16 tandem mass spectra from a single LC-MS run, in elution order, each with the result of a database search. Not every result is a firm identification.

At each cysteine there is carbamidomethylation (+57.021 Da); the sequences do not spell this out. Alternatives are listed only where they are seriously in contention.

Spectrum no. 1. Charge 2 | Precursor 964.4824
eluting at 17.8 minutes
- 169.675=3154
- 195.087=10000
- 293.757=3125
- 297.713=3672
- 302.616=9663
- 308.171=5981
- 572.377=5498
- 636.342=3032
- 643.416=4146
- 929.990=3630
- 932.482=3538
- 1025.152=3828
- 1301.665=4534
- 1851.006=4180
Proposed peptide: GHLTAM(ox)TGDGVNDAPSLKK
ID confidence: 90%
Backbone bonds with an ion: 5 of 18
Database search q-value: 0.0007
Order not shown by the fragments: G1-H2, T4-M6, T7-D13, P15-K19
Peak assignments: 572.377 y5, 643.416 y6, 1301.665 y13, 195.087 b2, 308.171 b3, 932.482 parent-64^2

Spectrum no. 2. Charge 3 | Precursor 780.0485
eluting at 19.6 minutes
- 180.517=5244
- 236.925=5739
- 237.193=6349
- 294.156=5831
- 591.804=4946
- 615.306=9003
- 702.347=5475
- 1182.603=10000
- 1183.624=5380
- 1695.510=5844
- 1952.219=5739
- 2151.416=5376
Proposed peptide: GVHAM(ox)GGM(ox)AAQIPIKNDPAANDK
ID confidence: 60%
Peak assignments: 615.306 y6, 1182.603 y11, 591.804 y11^2, 294.156 b3

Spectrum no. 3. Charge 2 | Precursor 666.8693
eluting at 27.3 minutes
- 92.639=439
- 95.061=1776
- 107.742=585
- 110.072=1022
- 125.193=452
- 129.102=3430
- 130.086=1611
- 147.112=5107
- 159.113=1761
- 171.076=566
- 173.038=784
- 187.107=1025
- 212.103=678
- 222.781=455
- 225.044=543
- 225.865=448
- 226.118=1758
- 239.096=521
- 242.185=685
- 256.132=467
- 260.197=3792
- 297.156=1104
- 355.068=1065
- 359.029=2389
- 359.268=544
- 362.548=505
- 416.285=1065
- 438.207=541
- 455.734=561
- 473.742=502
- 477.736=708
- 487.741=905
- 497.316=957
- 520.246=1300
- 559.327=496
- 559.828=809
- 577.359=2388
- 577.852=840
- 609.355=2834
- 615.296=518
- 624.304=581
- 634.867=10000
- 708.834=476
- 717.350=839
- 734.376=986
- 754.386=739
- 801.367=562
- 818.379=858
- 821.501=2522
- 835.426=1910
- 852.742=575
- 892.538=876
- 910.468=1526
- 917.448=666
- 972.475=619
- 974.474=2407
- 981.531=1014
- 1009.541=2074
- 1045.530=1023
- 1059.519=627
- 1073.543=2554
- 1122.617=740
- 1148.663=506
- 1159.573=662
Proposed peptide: DM(ox)RQTVAVGVIK
ID confidence: 99%
Backbone bonds with an ion: 6 of 11
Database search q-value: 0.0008
Order not shown by the fragments: M2-A7
Peak assignments: 147.112 y1, 260.197 y2, 359.268 y3, 416.285 y4, 609.355 y11^2, 818.379 b7, 917.448 b8, 974.474 b9, 487.741 b9^2, 1073.543 b10, 129.102 y1-18, 130.086 y1-17, 242.185 y2-18, 577.359 y11-64^2, 754.386 b7-64, 801.367 b7-17, 910.468 b9-64, 1009.541 b10-64, 634.867 parent-64^2

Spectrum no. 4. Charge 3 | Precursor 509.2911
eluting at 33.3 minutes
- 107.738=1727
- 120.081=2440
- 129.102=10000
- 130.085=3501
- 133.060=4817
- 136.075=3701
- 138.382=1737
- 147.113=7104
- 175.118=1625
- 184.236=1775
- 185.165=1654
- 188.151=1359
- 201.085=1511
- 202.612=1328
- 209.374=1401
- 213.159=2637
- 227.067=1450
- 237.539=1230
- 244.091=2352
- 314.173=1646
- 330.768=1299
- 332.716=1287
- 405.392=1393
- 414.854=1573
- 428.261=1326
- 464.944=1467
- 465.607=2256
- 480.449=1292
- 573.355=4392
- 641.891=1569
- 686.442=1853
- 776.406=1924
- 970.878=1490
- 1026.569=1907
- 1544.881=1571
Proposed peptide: DQKKPNEIAELIK
ID confidence: 90%
Backbone bonds with an ion: 5 of 12
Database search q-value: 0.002
Order not shown by the fragments: D1-Q2, P5-E7, A9-I12
Peak assignments: 147.113 y1, 573.355 y5, 686.442 y6, 1026.569 y9, 641.891 y11^2, 428.261 y11^3, 244.091 b2, 129.102 y1-18, 130.085 y1-17, 227.067 b2-17

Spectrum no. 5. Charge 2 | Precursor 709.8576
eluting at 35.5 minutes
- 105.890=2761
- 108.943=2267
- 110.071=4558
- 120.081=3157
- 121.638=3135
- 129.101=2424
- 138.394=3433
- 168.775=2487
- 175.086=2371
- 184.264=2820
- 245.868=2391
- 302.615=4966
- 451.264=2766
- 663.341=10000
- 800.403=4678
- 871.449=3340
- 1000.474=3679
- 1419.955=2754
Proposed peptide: IASFEAHPDYIR
ID confidence: 90%
Backbone bonds with an ion: 5 of 11
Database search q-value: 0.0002
Order not shown by the fragments: I1-F4, P8-D9, Y10-R12
Peak assignments: 451.264 y3, 663.341 y5, 800.403 y6, 871.449 y7, 1000.474 y8, 110.071 imm H, 120.081 imm F

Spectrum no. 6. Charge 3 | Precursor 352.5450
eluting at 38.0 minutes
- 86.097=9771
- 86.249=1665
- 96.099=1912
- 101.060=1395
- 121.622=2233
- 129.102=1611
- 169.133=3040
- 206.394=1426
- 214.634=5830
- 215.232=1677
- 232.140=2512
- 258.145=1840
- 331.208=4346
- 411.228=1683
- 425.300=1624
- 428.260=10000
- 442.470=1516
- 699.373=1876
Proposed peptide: ISGIGTVPVGR
ID confidence: 90%
Backbone bonds with an ion: 4 of 10
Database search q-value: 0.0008
Order not shown by the fragments: I1-G3, I4-V7, G10-R11
Peak assignments: 232.140 y2, 331.208 y3, 428.260 y4, 214.634 y4^2, 258.145 b3, 86.097 imm L/I

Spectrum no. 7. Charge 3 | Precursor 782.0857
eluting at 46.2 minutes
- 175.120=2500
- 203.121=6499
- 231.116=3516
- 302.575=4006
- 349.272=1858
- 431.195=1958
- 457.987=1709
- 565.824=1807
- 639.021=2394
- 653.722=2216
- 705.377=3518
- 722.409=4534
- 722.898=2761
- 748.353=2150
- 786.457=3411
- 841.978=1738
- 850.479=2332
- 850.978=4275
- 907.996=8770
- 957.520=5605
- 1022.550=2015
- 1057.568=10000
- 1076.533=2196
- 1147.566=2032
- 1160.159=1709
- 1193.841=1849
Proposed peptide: MVAEVDQKEALASGQFRPLVR
ID confidence: 90%
Backbone bonds with an ion: 8 of 20
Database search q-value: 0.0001
Order not shown by the fragments: M1-V2, A3-E4, E9-L11, A12-V20
Peak assignments: 175.120 y1, 565.824 y10^2, 722.409 y13^2, 786.457 y14^2, 850.479 y15^2, 907.996 y16^2, 957.520 y17^2, 1057.568 y19^2, 231.116 b2, 431.195 b4, 841.978 y15-17^2, 203.121 a2, 850.978 y15^2 M+1

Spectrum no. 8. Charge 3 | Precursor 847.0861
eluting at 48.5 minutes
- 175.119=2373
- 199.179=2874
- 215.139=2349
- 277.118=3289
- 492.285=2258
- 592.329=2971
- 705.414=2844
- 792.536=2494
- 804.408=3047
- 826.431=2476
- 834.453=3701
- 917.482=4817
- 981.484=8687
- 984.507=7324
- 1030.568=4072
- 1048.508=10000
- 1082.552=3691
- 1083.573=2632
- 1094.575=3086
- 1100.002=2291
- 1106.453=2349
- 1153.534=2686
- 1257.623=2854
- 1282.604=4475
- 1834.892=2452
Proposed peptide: ILQHM(ox)VDTQAEYIM(ox)ELTDKTK
ID confidence: 90%
Backbone bonds with an ion: 8 of 20
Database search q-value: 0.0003
Order not shown by the fragments: I1-H4, M5-Q9, A10-E11, T17-K21
Peak assignments: 592.329 y5, 705.414 y6, 834.453 y7, 981.484 y8, 1094.575 y9, 1257.623 y10, 492.285 b4, 1082.552 b9, 1282.604 b11, 1030.568 y9-64, 199.179 a2, 215.139 int(LT)

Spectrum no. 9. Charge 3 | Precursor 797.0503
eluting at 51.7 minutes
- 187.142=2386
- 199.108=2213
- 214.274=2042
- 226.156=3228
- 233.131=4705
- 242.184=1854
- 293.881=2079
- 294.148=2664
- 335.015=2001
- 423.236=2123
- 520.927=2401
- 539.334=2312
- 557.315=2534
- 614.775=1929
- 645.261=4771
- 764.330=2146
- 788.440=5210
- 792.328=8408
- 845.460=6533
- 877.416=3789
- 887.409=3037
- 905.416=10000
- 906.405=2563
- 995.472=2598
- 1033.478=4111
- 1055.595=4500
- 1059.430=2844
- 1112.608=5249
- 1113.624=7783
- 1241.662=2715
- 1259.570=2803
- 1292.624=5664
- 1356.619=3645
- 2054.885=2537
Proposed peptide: HGTEGYFIKPTVFTDVTSDM(ox)K
ID confidence: 90%
Backbone bonds with an ion: 6 of 20
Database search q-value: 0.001
Order not shown by the fragments: H1-Y6, T11-D19, M20-K21
Peak assignments: 294.148 y2, 1259.570 y11, 1356.619 y12, 645.261 b6, 792.328 b7, 905.416 b8, 1292.624 y12-64, 887.409 b8-18, 764.330 a7, 877.416 a8

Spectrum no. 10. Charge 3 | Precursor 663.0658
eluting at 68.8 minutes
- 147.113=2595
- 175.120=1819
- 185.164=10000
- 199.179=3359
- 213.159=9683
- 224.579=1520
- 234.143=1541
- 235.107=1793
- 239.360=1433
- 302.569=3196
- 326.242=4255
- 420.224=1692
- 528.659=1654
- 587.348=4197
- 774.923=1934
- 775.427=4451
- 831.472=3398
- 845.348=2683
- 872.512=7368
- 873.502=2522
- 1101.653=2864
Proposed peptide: VLLLGSGFVTKPTVEVLSK
ID confidence: 90%
Backbone bonds with an ion: 7 of 18
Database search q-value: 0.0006
Order not shown by the fragments: V1-L2, G5-V9, T10-K11, P12-L17
Peak assignments: 147.113 y1, 234.143 y2, 872.512 y8, 1101.653 y10, 774.923 y15^2, 831.472 y16^2, 213.159 b2, 326.242 b3, 185.164 a2

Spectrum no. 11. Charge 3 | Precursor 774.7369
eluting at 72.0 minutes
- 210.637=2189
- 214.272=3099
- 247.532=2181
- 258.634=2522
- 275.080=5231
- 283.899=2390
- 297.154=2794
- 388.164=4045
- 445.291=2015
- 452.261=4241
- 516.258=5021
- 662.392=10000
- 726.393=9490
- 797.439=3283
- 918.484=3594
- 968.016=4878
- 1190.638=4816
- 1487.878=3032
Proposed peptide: NCIVVMTSNLGAEFLARPTTK
ID confidence: 60%
Peak assignments: 1190.638 y11, 918.484 y17^2, 968.016 y18^2, 275.080 b2, 388.164 b3

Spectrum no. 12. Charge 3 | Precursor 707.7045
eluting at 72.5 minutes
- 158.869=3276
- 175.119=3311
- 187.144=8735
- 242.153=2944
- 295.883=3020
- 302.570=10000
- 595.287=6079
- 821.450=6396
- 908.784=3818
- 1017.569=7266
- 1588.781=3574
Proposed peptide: TITGWQTQSTPVLLAYGER
ID confidence: 60%
Peak assignments: 175.119 y1, 595.287 y5, 821.450 y7, 1017.569 y9, 187.144 a2

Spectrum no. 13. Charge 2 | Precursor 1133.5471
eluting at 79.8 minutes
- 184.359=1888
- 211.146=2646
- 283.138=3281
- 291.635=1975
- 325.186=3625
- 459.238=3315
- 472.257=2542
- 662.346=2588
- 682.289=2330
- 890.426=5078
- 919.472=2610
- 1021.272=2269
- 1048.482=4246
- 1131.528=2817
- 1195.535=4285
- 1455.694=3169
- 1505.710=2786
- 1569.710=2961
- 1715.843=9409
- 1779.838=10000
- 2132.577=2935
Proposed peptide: GVGCIPINFLM(ox)EDAATAEVSR
ID confidence: 90%
Backbone bonds with an ion: 6 of 20
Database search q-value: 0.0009
Order not shown by the fragments: G1-I5, P6-I7, F9-L10, E12-A15, T16-R21
Peak assignments: 662.346 y6, 1048.482 y10, 1195.535 y11, 1455.694 y13, 1569.710 y14, 1779.838 y16, 890.426 y16^2, 472.257 y4-18, 1505.710 y14-64, 1715.843 y16-64, 325.186 int(PIN)

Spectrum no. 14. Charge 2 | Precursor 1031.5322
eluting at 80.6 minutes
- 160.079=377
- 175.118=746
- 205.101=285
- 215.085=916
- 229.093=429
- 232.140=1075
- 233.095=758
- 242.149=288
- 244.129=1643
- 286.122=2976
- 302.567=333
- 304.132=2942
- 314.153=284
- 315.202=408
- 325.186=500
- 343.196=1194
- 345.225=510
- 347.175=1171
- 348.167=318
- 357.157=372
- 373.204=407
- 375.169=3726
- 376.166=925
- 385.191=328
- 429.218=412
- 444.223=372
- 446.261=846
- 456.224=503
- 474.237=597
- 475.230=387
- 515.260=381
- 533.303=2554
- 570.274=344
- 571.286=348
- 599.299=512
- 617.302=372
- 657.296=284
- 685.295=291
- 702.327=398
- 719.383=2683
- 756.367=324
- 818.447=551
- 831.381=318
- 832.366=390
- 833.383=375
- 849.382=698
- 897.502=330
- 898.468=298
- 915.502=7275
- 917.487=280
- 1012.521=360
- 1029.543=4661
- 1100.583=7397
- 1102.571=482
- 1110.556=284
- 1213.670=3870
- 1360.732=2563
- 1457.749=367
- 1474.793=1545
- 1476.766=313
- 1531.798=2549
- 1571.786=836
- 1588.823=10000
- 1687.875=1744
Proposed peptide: MTAAVGGNFIANPVWSTLGR
ID confidence: 99%
Backbone bonds with an ion: 16 of 19
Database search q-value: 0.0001
Order not shown by the fragments: M1-T2, G7-N8, S16-T17
Peak assignments: 175.118 y1, 232.140 y2, 345.225 y3, 533.303 y5, 719.383 y6, 818.447 y7, 915.502 y8, 1029.543 y9, 1100.583 y10, 1213.670 y11, 1360.732 y12, 1531.798 y14, 1588.823 y15, 1687.875 y16, 233.095 b2, 304.132 b3, 375.169 b4, 474.237 b5, 702.327 b8, 849.382 b9, 898.468 y8-17, 1012.521 y9-17, 1457.749 y13-17, 1571.786 y15-17, 215.085 b2-18, 286.122 b3-18, 357.157 b4-18, 456.224 b5-18, 570.274 b7-18, 685.295 b8-17, 831.381 b9-18, 832.366 b9-17, 205.101 a2, 347.175 a4, 229.093 int(GGN), 242.149 int(AAV), 244.129 int(TAA), 343.196 int(TAAV), 571.286 int(PVWST)

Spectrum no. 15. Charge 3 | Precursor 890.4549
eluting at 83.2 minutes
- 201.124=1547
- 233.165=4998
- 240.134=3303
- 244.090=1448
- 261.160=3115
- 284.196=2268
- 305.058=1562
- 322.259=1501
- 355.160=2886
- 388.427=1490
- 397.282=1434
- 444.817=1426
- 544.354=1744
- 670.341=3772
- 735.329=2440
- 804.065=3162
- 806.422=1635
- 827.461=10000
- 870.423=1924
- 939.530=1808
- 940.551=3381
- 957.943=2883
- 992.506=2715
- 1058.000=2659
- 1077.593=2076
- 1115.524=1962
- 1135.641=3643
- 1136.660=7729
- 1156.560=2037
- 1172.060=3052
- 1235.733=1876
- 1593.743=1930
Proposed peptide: FLPAADAMLEM(ox)ICIHLPSPVTAQK
ID confidence: 55%
Also possible: FLPAADAM(ox)LEMICIHLPSPVTAQK (confidence 30%)
Positional isomers that this scan does not fully resolve.
Peak assignments for the leading candidate: 827.461 y8, 940.551 y9, 1077.593 y10, 992.506 y17^2, 1156.560 y21^2, 261.160 b2, 233.165 a2, 240.134 int(PAA), 355.160 int(PAAD)

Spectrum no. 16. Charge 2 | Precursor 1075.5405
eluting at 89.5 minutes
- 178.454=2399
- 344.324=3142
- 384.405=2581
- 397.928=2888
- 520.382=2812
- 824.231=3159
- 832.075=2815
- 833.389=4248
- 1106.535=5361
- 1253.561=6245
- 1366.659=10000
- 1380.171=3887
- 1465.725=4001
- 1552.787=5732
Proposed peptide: AAIDGGLSVIFCIGETLEER
ID confidence: 90%
Backbone bonds with an ion: 6 of 19
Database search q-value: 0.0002
Order not shown by the fragments: A1-L7, C12-I13, G14-R20
Peak assignments: 833.389 y7, 1106.535 y9, 1253.561 y10, 1366.659 y11, 1465.725 y12, 1552.787 y13

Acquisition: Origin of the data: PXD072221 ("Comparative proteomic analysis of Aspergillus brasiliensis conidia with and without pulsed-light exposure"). Source species: Aspergillus brasiliensis CBS 101740. Proteins briefly migrated in SDS-PAGE, excised as a single band, cysteines alkylated, trypsin digested; label-free LC-MS/MS on a Q Exactive HF. Sample details: strain: CBS 101740; material: conidia; treatment: untreated control; dose: 0 J/cm2. Enzymatic digestion was performed using trypsin. The instrument used was Q Exactive HF.